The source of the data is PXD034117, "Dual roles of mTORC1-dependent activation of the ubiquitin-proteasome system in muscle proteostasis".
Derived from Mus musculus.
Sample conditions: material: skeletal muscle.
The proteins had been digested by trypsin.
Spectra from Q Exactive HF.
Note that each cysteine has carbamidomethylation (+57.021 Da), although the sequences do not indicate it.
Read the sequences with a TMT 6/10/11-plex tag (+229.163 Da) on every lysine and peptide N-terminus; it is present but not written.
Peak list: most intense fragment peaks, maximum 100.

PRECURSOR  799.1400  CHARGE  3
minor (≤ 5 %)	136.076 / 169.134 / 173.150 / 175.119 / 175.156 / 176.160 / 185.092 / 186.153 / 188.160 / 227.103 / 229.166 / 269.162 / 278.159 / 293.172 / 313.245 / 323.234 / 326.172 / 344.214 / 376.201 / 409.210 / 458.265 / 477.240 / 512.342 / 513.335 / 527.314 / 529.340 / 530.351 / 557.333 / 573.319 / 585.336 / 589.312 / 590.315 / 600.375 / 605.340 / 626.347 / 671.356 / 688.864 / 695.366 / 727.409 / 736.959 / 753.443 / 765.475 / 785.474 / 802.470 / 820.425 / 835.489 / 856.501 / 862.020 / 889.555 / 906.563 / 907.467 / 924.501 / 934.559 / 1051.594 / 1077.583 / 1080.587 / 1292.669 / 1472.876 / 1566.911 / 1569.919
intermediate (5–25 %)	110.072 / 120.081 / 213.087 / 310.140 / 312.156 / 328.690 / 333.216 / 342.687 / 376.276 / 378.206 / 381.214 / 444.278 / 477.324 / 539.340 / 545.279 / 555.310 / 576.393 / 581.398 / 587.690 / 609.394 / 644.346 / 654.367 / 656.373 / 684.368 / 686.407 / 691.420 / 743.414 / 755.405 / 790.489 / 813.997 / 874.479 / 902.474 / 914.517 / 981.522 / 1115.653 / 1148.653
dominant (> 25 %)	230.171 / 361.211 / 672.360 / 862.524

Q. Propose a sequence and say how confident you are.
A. MPVDPPGKPEVVDVTK
Certainty: almost certain, 99%

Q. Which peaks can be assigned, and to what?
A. {"376.276": "y1", "477.324": "y2", "576.393": "y3", "691.420": "y4", "790.489": "y5", "889.555": "y6", "1115.653": "y8", "736.959": "y9++", "765.475": "y10++", "813.997": "y11++", "862.524": "y12++", "361.211": "b1", "458.265": "b2", "557.333": "b3", "672.360": "b4", "333.216": "a1", "529.340": "a3", "310.140": "internal-DPP", "312.156": "internal-PVD", "326.172": "internal-PEV", "409.210": "internal-PVDP", "512.342": "internal-PGK", "609.394": "internal-PPGK", "835.489": "internal-PPGKPE", "230.171": "whole tag"}

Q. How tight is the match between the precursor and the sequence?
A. Against the calculated m/z of 799.1340, the error is +7.5 ppm.

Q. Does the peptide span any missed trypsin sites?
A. Zero.

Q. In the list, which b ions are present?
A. b1, b2, b3 and b4.

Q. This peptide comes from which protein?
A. Titin (Ttn, A2ASS6), residues 20977 to 20992.